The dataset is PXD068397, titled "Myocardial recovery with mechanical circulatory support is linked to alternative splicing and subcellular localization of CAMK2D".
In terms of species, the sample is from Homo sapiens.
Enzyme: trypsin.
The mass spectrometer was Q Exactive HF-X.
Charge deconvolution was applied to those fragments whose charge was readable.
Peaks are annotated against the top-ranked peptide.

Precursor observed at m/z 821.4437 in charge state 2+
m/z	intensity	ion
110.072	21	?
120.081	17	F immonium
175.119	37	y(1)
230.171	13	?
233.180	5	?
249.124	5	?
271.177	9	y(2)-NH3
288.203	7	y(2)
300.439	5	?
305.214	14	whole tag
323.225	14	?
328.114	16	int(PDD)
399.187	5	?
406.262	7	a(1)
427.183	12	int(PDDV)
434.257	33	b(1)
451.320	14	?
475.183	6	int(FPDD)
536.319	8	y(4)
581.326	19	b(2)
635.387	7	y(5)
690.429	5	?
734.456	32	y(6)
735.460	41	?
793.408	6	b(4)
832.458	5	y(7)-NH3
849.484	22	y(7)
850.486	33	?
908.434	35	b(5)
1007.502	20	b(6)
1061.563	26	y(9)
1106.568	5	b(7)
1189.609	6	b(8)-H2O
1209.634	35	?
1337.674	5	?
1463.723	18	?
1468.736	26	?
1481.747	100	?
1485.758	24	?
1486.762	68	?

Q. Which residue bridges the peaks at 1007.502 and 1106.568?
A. Observed difference: 99.066. Matching residue: valine (V). Residue mass: 99.068.

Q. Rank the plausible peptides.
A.
* (tmtpro)-EFPDDVVTFIR - firm

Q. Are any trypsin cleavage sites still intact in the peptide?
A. No site was missed.

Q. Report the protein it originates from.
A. Semaphorin-3C (SEMA3C, Q99985), residues 392 to 402.

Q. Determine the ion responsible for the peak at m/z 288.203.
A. m/z 288.203 is identified as y(2), representing the last 2 residues (IR), charge 1+.

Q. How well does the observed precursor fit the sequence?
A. Error in ppm: -0.4 (calculated m/z 821.4440).